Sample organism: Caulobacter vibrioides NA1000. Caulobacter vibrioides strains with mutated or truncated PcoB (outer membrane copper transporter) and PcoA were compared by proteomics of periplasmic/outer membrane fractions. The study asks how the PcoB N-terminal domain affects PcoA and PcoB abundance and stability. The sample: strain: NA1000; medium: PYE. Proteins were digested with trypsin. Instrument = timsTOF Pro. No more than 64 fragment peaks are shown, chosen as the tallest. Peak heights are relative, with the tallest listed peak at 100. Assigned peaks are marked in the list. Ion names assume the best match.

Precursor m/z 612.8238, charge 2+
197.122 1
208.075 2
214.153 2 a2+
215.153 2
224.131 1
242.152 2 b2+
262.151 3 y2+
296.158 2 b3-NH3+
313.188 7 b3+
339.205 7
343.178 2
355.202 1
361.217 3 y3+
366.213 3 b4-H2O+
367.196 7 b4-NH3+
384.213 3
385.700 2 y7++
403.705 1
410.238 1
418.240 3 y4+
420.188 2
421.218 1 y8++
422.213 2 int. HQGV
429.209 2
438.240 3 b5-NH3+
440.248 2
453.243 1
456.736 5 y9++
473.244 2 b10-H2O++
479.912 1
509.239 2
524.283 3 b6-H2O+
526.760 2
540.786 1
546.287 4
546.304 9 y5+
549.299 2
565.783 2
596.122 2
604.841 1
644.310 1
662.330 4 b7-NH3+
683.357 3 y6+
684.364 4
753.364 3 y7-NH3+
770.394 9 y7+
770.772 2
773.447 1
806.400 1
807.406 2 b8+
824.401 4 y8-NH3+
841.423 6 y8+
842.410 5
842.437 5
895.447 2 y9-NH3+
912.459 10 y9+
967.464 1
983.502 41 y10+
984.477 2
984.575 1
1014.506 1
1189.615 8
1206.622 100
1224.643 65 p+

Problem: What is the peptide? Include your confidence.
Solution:
1) QIAAASHQGVSR (confidence 0.99)